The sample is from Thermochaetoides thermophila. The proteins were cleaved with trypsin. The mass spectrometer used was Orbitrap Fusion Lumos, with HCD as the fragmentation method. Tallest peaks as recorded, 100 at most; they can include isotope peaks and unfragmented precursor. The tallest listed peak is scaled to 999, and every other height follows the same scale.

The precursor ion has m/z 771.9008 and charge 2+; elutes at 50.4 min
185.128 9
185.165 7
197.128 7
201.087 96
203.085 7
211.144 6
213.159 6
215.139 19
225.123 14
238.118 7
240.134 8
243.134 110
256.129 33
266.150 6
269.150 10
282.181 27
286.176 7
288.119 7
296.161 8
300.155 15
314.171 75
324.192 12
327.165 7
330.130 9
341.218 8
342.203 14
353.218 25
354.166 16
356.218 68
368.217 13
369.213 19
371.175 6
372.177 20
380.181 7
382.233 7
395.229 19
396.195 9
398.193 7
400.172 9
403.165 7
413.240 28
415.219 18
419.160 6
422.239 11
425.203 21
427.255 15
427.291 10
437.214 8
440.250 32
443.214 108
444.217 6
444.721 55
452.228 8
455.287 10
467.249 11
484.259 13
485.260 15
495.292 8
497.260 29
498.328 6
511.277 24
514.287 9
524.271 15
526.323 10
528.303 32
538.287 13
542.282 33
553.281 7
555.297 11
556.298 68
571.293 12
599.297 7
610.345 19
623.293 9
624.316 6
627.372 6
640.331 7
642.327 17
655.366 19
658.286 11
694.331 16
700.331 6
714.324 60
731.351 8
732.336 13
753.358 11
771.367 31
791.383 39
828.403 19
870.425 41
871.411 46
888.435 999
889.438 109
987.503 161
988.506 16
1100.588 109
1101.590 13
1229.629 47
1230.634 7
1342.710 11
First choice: AELELVPPAWFDR (99%)
Mods: none
Chemical formula: C73H107N17O20
Calculated mass: 1541.7878 Da
Precursor error: -0.5 ppm
Bond coverage: 9 of 12
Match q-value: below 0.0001
Neutral mass: 1541.787 Da
Order not shown by the fragments: A1-E2, F11-R13
Matched peaks: 437.214 y(3), 623.293 y(4), 694.331 y(5), 791.383 y(6), 396.195 y(6)^2, 888.435 y(7), 444.721 y(7)^2, 987.503 y(8), 1100.588 y(9), 1229.629 y(10), 1342.710 y(11), 201.087 b(2), 314.171 b(3), 443.214 b(4), 556.298 b(5), 655.366 b(6), 870.425 y(7)-H2O, 871.411 y(7)-NH3, 542.282 y(9)-NH3^2, 296.161 b(3)-H2O, 425.203 b(4)-H2O, 538.287 b(5)-H2O, 286.176 a(3), 415.219 a(4), 528.303 a(5), 627.372 a(6), 185.165 int. LV-CO, 197.128 int. VP, 213.159 int. LV, 215.139 int. EL-CO, 225.123 int. EL-H2O, 243.134 int. EL, 266.150 int. PPA, 324.192 int. ELV-H2O, 342.203 int. ELV, 354.166 int. ELE-H2O, 356.218 int. LEL, 372.177 int. ELE, 452.228 int. PPAW, 455.287 int. LELV, 485.260 int. ELEL, 599.297 int. PPAWF, 714.324 int. PPAWFD, 444.217 b(4)+i, 889.438 y(7)+i, 988.506 y(8)+i, 1101.590 y(9)+i, 1230.634 y(10)+i